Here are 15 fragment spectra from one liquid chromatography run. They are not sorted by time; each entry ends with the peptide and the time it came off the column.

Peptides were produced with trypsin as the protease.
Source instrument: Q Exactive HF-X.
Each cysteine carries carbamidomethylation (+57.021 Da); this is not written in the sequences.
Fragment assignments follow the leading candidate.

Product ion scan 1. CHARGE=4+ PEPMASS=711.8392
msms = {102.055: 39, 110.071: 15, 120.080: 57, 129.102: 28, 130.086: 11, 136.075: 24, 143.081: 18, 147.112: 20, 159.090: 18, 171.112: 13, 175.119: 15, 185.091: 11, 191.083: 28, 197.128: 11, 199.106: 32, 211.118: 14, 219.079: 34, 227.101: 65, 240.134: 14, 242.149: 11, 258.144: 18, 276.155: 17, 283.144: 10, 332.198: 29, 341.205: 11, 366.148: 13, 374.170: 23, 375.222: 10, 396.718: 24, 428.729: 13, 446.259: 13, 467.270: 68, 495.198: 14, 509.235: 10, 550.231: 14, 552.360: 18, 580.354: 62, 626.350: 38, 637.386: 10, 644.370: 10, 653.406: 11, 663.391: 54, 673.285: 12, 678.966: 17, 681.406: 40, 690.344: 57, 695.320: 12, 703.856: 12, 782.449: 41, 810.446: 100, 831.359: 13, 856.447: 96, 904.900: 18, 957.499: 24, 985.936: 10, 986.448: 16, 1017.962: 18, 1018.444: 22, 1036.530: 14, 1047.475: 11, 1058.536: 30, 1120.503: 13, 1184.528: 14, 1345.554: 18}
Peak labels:
147.112 → y(1) +K
276.155 → y(2) +E
375.222 → y(3) +V
446.259 → y(4) +A
690.344 → y(6) +PM[Oxidation]
1047.475 → y(9) +NQD
1184.528 → y(10) +H
831.359 → y(13)^2+ +YWQ
904.900 → y(14)^2+ +F
1017.962 → y(16)^2+ +PE
678.966 → y(16)^3+
467.270 → b(5)
580.354 → b(6) +L
681.406 → b(7) +T
341.205 → b(7)^2+
810.446 → b(8) +E
1036.530 → b(10) +PE
129.102 → y(1)-H2O
130.086 → y(1)-NH3
258.144 → y(2)-H2O
626.350 → y(6)-CH4SO
211.118 → b(2)-NH3
663.391 → b(7)-H2O
332.198 → b(7)-H2O^2+
396.718 → b(8)-H2O^2+
552.360 → a(6)
653.406 → a(7)
782.449 → a(8)
143.081 → internal AA
171.112 → internal AV
191.083 → internal M[Oxidation]A-CO
199.106 → internal EP-CO
219.079 → internal M[Oxidation]A
227.101 → internal EP
240.134 → internal PAA
374.170 → internal PEF
102.055 → imm E
110.071 → imm H
120.080 → imm F
136.075 → imm Y
159.090 → imm W
Possible peptides:
  ARPAALTEPEFYWQHNQDPM[Oxidation]AVEK, 99%
RT (min): 38.8

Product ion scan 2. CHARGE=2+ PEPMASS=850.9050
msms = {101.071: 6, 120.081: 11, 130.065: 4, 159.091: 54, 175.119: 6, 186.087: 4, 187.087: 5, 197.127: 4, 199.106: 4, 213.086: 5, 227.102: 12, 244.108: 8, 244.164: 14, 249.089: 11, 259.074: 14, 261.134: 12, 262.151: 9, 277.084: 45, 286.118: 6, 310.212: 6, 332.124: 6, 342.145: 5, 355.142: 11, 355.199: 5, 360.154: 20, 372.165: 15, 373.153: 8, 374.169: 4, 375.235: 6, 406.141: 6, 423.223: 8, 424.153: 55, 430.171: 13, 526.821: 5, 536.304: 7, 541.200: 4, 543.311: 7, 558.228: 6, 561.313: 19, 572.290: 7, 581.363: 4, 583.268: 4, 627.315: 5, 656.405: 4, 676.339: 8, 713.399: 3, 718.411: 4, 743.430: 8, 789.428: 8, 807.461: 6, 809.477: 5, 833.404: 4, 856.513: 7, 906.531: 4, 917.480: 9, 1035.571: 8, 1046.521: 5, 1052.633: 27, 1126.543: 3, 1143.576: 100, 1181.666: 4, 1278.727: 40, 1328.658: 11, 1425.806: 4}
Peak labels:
175.119 → y(1) +R
262.151 → y(2) +S
375.235 → y(3) +I
561.313 → y(4) +W
676.339 → y(5) +D
789.428 → y(6) +L
917.480 → y(7) +Q
1046.521 → y(8) +E
1143.576 → y(9) +P
572.290 → y(9)^2+
1328.658 → y(11) +GQ
373.153 → b(3) +GEW
430.171 → b(4) +G
558.228 → b(5) +Q
1126.543 → y(9)-NH3
627.315 → y(10)-H2O^2+
355.142 → b(3)-H2O
541.200 → b(5)-NH3
186.087 → internal GQ
199.106 → internal PE-CO
227.102 → internal PE
244.108 → internal WG
372.165 → internal WGQ
583.268 → internal PEQLD
101.071 → imm Q
159.091 → imm W
Possible peptides:
  GEWGQPEQLDWISR, 99%
Probable second peptide in the scan: M[Oxidation]EFPEPVISIAVEPK [z=2] - y(2) 244.164, b(2) 277.084, b(3) 424.153, y(5) 543.311, y(7) 743.430, y(8) 856.513, y(10) 1052.633, y(12) 1278.727
RT (min): 48.9

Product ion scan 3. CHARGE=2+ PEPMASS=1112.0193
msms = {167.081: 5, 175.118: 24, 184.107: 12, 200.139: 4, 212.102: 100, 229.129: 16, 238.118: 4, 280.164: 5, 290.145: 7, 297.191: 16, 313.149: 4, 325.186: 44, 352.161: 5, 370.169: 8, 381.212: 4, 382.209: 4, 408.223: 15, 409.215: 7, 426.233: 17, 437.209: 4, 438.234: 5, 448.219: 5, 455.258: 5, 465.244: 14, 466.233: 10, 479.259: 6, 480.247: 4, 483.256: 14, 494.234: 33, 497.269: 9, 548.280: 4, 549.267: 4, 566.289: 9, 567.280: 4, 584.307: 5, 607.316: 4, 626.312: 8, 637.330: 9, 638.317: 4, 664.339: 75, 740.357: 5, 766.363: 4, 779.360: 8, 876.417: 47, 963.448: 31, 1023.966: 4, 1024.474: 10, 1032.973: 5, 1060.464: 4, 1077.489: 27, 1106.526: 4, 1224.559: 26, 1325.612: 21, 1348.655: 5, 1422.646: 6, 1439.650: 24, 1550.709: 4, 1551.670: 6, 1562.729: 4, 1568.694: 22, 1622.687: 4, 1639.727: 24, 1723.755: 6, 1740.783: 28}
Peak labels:
175.118 → y(1) +R
290.145 → y(2) +D
437.209 → y(3) +F
494.234 → y(4) +G
607.316 → y(5) +L
664.339 → y(6) +G
779.360 → y(7) +D
876.417 → y(8) +P
963.448 → y(9) +S
1077.489 → y(10) +N
1224.559 → y(11) +F
1325.612 → y(12) +T
1439.650 → y(13) +N
1568.694 → y(14) +E
1639.727 → y(15) +A
1740.783 → y(16) +T
1032.973 → y(19)^2+ +PNI
370.169 → b(4)
483.256 → b(5) +I
584.307 → b(6) +T
1060.464 → y(10)-NH3
1551.670 → y(14)-NH3
1622.687 → y(15)-NH3
1723.755 → y(16)-NH3
1023.966 → y(19)-H2O^2+
1024.474 → y(19)-NH3^2+
238.118 → b(3)-H2O
352.161 → b(4)-H2O
465.244 → b(5)-H2O
466.233 → b(5)-NH3
566.289 → b(6)-H2O
567.280 → b(6)-NH3
637.330 → b(7)-H2O
638.317 → b(7)-NH3
766.363 → b(8)-H2O
455.258 → a(5)
184.107 → internal PN-CO
212.102 → internal PN
313.149 → internal TPN
325.186 → internal PNI
426.233 → internal TPNI
497.269 → internal PNITA
626.312 → internal PNITAE
Possible peptides:
  GTPNITAENTFNSPDGLGFDR, 99%
RT (min): 45.4

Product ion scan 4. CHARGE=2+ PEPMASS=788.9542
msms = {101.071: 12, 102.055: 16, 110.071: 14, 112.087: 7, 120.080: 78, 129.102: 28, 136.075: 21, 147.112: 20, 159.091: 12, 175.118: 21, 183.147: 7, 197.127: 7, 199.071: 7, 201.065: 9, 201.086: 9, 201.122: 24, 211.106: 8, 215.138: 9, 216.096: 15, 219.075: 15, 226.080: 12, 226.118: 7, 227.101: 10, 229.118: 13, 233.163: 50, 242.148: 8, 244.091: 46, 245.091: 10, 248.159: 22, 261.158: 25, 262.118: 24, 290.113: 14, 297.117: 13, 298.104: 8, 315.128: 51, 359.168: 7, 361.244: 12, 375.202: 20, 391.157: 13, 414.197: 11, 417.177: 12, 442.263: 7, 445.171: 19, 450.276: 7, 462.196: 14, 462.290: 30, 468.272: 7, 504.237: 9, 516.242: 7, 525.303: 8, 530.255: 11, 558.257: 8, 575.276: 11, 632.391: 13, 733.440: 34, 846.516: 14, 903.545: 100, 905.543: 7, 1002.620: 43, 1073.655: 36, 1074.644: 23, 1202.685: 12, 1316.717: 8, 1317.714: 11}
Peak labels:
147.112 → y(1) +K
248.159 → y(2) +T
361.244 → y(3) +L
462.290 → y(4) +T
632.391 → y(6) +GI
733.440 → y(7) +T
846.516 → y(8) +L
903.545 → y(9) +G
1002.620 → y(10) +V
1073.655 → y(11) +A
1202.685 → y(12) +E
1316.717 → y(13) +N
261.158 → b(2) +LF
375.202 → b(3) +N
504.237 → b(4) +E
575.276 → b(5) +A
129.102 → y(1)-H2O
558.257 → b(5)-NH3
233.163 → a(2)
197.127 → internal LT-H2O
201.086 → internal EA
215.138 → internal LT
216.096 → internal NE-CO
226.080 → internal NE-H2O
244.091 → internal NE
262.118 → internal FN
297.117 → internal NEA-H2O
315.128 → internal NEA
391.157 → internal FNE
414.197 → internal NEAV
462.196 → internal FNEA
102.055 → imm E
120.080 → imm F
1317.714 → y(13) isotope
Possible peptides:
  LFNEAVGLTGITLTK, 99%
RT (min): 50.5

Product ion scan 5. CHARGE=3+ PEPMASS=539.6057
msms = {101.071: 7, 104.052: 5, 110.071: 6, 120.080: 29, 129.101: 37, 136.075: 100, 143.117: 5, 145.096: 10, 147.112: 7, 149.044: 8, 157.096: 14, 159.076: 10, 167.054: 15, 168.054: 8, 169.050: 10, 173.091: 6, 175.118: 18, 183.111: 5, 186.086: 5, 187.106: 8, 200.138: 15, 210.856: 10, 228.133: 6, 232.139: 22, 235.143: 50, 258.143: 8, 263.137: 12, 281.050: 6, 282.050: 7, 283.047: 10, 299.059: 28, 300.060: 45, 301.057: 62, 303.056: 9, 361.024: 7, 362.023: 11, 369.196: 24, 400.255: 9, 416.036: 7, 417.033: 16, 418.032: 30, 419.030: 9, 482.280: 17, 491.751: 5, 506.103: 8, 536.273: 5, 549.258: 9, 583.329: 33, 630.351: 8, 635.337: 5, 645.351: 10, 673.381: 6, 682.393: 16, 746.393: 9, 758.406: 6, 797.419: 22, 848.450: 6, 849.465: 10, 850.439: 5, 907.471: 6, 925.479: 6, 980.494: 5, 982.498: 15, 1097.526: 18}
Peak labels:
175.118 → y(1) +R
232.139 → y(2) +G
369.196 → y(3) +H
482.280 → y(4) +L
583.329 → y(5) +T
682.393 → y(6) +V
797.419 → y(7) +D
925.479 → y(8) +Q
982.498 → y(9) +G
491.751 → y(9)^2+
1097.526 → y(10) +D
263.137 → b(2) +VY
907.471 → y(8)-H2O
235.143 → a(2)
258.143 → internal TGV
101.071 → imm Q
110.071 → imm H
136.075 → imm Y
Possible peptides:
  VYTGVDGQDVTLHGR, 99%
Probable second peptide in the scan: VSFTGSTPVGK [z=2] - y(1) 147.112, b(2) 187.106, y(4) 400.255, y(7) 645.351, y(8) 746.393, y(10) 980.494
RT (min): 30.1

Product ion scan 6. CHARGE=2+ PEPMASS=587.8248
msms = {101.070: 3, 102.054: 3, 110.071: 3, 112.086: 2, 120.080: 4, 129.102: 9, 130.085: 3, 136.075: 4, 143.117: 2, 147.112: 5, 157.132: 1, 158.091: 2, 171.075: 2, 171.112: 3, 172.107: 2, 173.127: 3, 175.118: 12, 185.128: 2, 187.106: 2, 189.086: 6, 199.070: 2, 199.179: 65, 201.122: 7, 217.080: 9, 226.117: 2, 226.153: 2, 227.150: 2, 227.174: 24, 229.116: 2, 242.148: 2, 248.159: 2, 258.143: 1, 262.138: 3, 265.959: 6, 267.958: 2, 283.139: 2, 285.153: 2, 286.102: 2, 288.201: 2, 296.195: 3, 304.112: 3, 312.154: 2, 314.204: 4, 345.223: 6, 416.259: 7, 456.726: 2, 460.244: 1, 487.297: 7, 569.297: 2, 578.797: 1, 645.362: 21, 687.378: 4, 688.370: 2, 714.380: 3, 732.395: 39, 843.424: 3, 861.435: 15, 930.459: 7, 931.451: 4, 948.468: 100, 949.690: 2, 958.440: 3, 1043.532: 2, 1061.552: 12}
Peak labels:
175.118 → y(1) +R
288.201 → y(2) +I
345.223 → y(3) +G
416.259 → y(4) +A
487.297 → y(5) +A
645.362 → y(7) +GT
732.395 → y(8) +S
861.435 → y(9) +E
948.468 → y(10) +S
1061.552 → y(11) +L
227.174 → b(2) +IL
314.204 → b(3) +S
158.091 → y(1)-NH3
714.380 → y(8)-H2O
843.424 → y(9)-H2O
930.459 → y(10)-H2O
1043.532 → y(11)-H2O
296.195 → b(3)-H2O
199.179 → a(2)
143.117 → internal GI-CO
171.112 → internal GI
173.127 → internal LS-CO
189.086 → internal SE-CO
199.070 → internal SE-H2O
201.122 → internal LS
217.080 → internal SE
242.148 → internal AGI
286.102 → internal SES-H2O
304.112 → internal SES
102.054 → imm E
112.086 → imm R-NH3
Possible peptides:
  ILSESGTAAGIR, 99%
RT (min): 29.1

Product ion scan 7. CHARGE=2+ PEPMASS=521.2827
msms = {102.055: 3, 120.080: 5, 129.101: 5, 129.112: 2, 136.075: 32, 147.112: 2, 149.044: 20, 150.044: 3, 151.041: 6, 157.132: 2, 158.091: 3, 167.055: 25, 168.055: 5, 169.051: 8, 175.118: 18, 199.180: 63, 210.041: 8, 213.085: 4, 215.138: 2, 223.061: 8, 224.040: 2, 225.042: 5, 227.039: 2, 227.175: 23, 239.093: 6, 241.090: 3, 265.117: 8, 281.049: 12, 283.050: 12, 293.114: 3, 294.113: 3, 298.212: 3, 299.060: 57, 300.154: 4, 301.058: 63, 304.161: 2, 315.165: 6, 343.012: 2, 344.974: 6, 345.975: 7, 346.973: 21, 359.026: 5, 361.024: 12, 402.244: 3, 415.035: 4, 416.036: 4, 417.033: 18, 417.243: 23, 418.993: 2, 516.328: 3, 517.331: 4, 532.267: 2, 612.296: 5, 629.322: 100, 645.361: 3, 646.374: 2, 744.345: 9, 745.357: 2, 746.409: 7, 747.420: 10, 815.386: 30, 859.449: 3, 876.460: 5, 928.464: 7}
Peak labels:
175.118 → y(1) +R
304.161 → y(2) +E
417.243 → y(3) +I
532.267 → y(4) +D
629.322 → y(5) +P
315.165 → y(5)^2+
744.345 → y(6) +D
815.386 → y(7) +A
928.464 → y(8) +L
227.175 → b(2) +LL
298.212 → b(3) +A
158.091 → y(1)-NH3
612.296 → y(5)-NH3
199.180 → a(2)
300.154 → internal LAD
102.055 → imm E
129.112 → imm R
Possible peptides:
  LLADPDIER, 99%
RT (min): 33.9

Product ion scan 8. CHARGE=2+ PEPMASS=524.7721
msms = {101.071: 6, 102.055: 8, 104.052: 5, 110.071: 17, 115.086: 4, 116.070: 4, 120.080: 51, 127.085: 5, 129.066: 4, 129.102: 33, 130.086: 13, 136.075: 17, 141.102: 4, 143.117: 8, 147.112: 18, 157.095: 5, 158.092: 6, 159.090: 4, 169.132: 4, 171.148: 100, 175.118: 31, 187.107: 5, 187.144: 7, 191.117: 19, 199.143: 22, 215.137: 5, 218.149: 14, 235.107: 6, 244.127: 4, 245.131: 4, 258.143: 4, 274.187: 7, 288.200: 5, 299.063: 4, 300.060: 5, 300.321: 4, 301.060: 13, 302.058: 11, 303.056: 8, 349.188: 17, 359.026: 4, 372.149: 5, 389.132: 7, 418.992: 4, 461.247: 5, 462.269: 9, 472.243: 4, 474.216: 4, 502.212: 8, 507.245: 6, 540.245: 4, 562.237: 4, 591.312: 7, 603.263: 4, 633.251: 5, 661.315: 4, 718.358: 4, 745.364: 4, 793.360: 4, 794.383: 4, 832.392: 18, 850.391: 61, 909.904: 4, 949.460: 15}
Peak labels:
147.112 → y(1) +K
218.149 → y(2) +A
349.188 → y(3) +M
462.269 → y(4) +L
591.312 → y(5) +E
850.391 → y(8) +GSD
949.460 → y(9) +V
199.143 → b(2) +VV
129.102 → y(1)-H2O
130.086 → y(1)-NH3
171.148 → a(2)
157.095 → internal VG
244.127 → internal VGS
245.131 → internal LM
102.055 → imm E
104.052 → imm M
Possible peptides:
  VVGSDELMAK, 99%
RT (min): 30.1

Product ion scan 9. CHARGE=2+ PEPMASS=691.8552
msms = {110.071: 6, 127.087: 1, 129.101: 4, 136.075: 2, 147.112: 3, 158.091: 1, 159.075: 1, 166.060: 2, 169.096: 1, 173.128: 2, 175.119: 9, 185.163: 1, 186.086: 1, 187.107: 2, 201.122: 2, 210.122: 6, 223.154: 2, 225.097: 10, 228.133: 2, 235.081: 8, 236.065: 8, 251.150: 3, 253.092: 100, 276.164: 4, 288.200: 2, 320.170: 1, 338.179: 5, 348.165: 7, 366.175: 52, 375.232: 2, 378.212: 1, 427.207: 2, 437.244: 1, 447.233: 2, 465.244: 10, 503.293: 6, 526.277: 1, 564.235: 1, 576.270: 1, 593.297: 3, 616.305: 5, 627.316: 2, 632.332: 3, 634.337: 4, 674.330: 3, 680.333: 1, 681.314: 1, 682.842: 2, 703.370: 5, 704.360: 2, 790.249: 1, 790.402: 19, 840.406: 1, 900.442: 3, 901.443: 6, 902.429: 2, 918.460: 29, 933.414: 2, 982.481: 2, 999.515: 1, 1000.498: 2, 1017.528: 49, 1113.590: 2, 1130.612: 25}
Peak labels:
175.119 → y(1) +R
288.200 → y(2) +L
375.232 → y(3) +S
503.293 → y(4) +Q
632.332 → y(5) +E
703.370 → y(6) +A
790.402 → y(7) +S
918.460 → y(8) +Q
1017.528 → y(9) +V
1130.612 → y(10) +I
634.337 → y(11)^2+ +H
253.092 → b(2) +DH
366.175 → b(3) +I
465.244 → b(4) +V
593.297 → b(5) +Q
680.333 → b(6) +S
158.091 → y(1)-NH3
900.442 → y(8)-H2O
999.515 → y(9)-H2O
1000.498 → y(9)-NH3
1113.590 → y(10)-NH3
235.081 → b(2)-H2O
348.165 → b(3)-H2O
447.233 → b(4)-H2O
576.270 → b(5)-NH3
225.097 → a(2)
338.179 → a(3)
682.842 → parent-H2O^2+
159.075 → internal SA
173.128 → internal SL-CO
201.122 → internal SL
223.154 → internal HI-CO
228.133 → internal VQ
251.150 → internal HI
110.071 → imm H
Possible peptides:
  DHIVQSAEQSLR, 99%
RT (min): 30.7

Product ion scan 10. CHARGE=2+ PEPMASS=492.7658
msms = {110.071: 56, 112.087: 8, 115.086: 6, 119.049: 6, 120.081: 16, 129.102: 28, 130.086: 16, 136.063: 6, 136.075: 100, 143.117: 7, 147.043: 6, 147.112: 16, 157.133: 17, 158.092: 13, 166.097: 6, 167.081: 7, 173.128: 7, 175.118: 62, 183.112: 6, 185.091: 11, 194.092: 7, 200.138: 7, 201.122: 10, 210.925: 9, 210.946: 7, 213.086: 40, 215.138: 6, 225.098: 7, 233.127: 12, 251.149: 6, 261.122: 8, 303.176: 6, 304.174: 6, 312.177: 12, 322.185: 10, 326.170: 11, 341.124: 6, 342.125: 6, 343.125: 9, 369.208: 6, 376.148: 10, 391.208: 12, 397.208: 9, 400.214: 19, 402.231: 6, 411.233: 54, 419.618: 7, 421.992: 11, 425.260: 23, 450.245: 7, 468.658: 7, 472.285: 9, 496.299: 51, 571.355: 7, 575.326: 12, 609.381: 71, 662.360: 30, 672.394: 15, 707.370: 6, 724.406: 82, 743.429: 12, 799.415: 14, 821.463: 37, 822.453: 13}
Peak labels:
175.118 → y(1) +R
312.177 → y(2) +H
425.260 → y(3) +L
496.299 → y(4) +A
609.381 → y(5) +L
724.406 → y(6) +D
821.463 → y(7) +P
411.233 → y(7)^2+
261.122 → b(2) +YP
376.148 → b(3) +D
158.092 → y(1)-NH3
402.231 → y(7)-H2O^2+
233.127 → a(2)
185.091 → internal PD-CO
213.086 → internal PD
251.149 → internal LH
322.185 → internal ALH
326.170 → internal PDL
397.208 → internal PDLA
110.071 → imm H
112.087 → imm R-NH3
136.075 → imm Y
Possible peptides:
  YPDLALHR, 99%
RT (min): 31.8

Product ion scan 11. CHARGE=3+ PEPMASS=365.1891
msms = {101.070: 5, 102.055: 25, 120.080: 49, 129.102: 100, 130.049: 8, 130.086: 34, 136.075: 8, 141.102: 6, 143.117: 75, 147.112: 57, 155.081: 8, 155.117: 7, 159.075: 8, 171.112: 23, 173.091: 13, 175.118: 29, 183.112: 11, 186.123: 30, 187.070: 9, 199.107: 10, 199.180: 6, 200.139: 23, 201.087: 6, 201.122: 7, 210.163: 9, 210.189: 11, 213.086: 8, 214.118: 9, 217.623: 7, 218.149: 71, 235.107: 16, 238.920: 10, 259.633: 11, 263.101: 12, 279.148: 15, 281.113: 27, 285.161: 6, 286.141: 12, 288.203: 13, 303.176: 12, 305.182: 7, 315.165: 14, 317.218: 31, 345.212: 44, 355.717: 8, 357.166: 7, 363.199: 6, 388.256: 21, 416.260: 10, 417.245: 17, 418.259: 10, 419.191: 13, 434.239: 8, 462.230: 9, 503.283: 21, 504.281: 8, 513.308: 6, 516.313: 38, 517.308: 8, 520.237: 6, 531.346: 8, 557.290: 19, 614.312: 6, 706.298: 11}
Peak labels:
147.112 → y(1) +K
218.149 → y(2) +A
317.218 → y(3) +V
388.256 → y(4) +A
503.283 → y(5) +D
200.139 → b(2) +AK
315.165 → b(3) +D
462.230 → b(4) +F
706.298 → b(6) +ED
129.102 → y(1)-H2O
130.086 → y(1)-NH3
201.122 → y(2)-NH3
614.312 → y(6)-H2O
183.112 → b(2)-NH3
434.239 → a(4)
286.141 → internal DAV
520.237 → internal KDFE
102.055 → imm E
120.080 → imm F
Possible peptides:
  AKDFEDAVAK, 99%
RT (min): 24.1

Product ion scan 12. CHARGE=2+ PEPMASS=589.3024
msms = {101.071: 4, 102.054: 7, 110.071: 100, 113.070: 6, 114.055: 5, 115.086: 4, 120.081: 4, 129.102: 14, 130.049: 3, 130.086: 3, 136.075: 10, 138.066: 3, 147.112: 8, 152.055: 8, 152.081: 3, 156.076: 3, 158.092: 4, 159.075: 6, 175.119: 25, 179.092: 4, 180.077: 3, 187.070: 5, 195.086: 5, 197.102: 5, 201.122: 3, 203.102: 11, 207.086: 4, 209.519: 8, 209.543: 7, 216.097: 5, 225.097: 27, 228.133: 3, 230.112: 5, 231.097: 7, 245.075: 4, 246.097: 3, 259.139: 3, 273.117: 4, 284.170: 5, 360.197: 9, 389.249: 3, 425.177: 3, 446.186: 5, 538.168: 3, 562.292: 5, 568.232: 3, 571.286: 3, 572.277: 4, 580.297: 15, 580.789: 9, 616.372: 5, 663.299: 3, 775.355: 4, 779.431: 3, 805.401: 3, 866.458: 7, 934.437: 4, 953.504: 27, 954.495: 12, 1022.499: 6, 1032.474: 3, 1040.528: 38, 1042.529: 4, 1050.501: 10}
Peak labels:
175.119 → y(1) +R
389.249 → y(3) +LT
616.372 → y(5) +QV
779.431 → y(6) +Y
866.458 → y(7) +S
953.504 → y(8) +S
1040.528 → y(9) +S
225.097 → b(2) +HS
158.092 → y(1)-NH3
259.139 → y(2)-NH3
207.086 → b(2)-H2O
197.102 → a(2)
580.297 → parent-H2O^2+
580.789 → parent-NH3^2+
228.133 → internal QV
101.071 → imm Q
110.071 → imm H
136.075 → imm Y
Possible peptides:
  HSSSYQVLTR, 99%
RT (min): 23.6

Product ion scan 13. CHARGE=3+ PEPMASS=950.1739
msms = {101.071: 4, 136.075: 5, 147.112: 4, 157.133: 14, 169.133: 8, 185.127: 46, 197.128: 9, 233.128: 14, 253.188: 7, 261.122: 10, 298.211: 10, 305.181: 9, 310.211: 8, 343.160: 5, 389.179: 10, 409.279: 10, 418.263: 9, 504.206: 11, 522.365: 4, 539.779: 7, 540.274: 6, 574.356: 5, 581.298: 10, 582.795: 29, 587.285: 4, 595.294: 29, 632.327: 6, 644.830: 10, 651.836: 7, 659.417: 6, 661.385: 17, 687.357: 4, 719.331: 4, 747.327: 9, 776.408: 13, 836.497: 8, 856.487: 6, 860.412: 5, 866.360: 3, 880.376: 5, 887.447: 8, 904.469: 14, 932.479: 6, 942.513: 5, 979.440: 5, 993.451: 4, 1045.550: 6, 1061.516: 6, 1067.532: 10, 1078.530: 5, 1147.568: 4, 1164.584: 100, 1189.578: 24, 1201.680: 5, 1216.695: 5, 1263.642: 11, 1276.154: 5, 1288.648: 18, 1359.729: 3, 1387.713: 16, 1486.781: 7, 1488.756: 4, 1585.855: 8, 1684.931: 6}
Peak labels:
147.112 → y(1) +K
305.181 → y(3) +SA
418.263 → y(4) +L
574.356 → y(6) +GV
661.385 → y(7) +S
776.408 → y(8) +D
904.469 → y(9) +Q
1067.532 → y(10) +Y
1164.584 → y(11) +P
582.795 → y(11)^2+
1263.642 → y(12) +V
632.327 → y(12)^2+
1276.154 → y(24)^2+
185.127 → b(2) +IA
298.211 → b(3) +I
1486.781 → b(14)
1585.855 → b(15) +V
1684.931 → b(16) +V
887.447 → y(9)-NH3
1147.568 → y(11)-NH3
157.133 → a(2)
169.133 → internal PV-CO
197.128 → internal PV
233.128 → internal PY-CO
261.122 → internal PY
310.211 → internal IPV
343.160 → internal DQV
389.179 → internal PYQ
409.279 → internal PVLV
504.206 → internal PYQD
522.365 → internal PVLVI
659.417 → internal PVLVIH
101.071 → imm Q
136.075 → imm Y
Possible peptides:
  IAIPVLVIHGDDDQVVPYQDSGVLSAK, 99%
RT (min): 51.6

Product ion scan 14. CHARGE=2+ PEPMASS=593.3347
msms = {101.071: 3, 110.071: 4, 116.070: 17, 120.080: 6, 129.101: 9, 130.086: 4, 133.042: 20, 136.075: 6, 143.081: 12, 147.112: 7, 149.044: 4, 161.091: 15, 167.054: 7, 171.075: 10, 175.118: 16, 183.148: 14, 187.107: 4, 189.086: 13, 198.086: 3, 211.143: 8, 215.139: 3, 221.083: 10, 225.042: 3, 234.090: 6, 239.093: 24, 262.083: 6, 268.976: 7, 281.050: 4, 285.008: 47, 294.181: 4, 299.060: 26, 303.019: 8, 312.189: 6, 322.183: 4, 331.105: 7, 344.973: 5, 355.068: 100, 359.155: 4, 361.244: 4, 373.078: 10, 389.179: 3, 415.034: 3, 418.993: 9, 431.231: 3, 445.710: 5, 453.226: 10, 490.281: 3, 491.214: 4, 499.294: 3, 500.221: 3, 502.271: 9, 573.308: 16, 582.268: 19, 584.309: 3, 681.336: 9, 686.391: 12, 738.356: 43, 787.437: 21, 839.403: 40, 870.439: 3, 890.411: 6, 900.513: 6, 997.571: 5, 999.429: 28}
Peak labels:
175.118 → y(1) +R
431.231 → y(4) +AAN
502.271 → y(5) +A
573.308 → y(6) +A
686.391 → y(7) +L
787.437 → y(8) +T
900.513 → y(9) +L
997.571 → y(10) +P
499.294 → y(10)^2+
189.086 → b(2) +ST
490.281 → y(10)-H2O^2+
171.075 → b(2)-H2O
161.091 → a(2)
Possible peptides:
  STPLTLAAAANR, 99%
Probable second peptide in the scan: STCTGVEMFR [z=2] - y(2) 322.183, y(3) 453.226, y(4) 582.268, y(5) 681.336, y(6) 738.356, y(7) 839.403, y(8) 999.429
RT (min): 35.5

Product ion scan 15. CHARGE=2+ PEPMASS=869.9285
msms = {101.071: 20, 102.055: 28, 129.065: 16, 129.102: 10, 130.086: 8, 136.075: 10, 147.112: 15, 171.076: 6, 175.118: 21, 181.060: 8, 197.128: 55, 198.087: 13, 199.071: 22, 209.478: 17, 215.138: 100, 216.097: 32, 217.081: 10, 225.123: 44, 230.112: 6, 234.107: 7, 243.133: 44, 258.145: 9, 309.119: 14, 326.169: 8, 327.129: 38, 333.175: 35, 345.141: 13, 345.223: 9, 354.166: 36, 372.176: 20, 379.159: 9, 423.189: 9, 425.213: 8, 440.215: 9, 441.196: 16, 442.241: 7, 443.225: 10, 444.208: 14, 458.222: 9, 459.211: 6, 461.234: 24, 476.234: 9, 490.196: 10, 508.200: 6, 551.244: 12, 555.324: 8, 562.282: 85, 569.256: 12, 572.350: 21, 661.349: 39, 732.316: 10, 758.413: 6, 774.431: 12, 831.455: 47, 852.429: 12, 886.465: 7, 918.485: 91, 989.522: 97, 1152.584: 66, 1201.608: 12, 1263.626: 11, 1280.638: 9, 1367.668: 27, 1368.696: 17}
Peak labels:
147.112 → y(1) +K
333.175 → y(3) +GE
461.234 → y(4) +Q
562.282 → y(5) +T
661.349 → y(6) +V
774.431 → y(7) +L
831.455 → y(8) +G
918.485 → y(9) +S
989.522 → y(10) +A
1152.584 → y(11) +Y
1280.638 → y(12) +Q
1367.668 → y(13) +S
243.133 → b(2) +EI
372.176 → b(3) +E
459.211 → b(4) +S
129.102 → y(1)-H2O
130.086 → y(1)-NH3
258.145 → y(2)-H2O
443.225 → y(4)-H2O
444.208 → y(4)-NH3
1263.626 → y(12)-NH3
225.123 → b(2)-H2O
354.166 → b(3)-H2O
441.196 → b(4)-H2O
569.256 → b(5)-H2O
732.316 → b(6)-H2O
102.055 → a(1)
215.138 → a(2)
198.087 → internal SQ-H2O
199.071 → internal ES-H2O
216.097 → internal SQ
217.081 → internal ES
230.112 → internal TQ
327.129 → internal ESQ-H2O
345.141 → internal ESQ
379.159 → internal SQY
458.222 → internal IESQ
508.200 → internal ESQY
101.071 → imm Q
136.075 → imm Y
Possible peptides:
  EIESQYASGLVTQGEK, 99%
RT (min): 36.3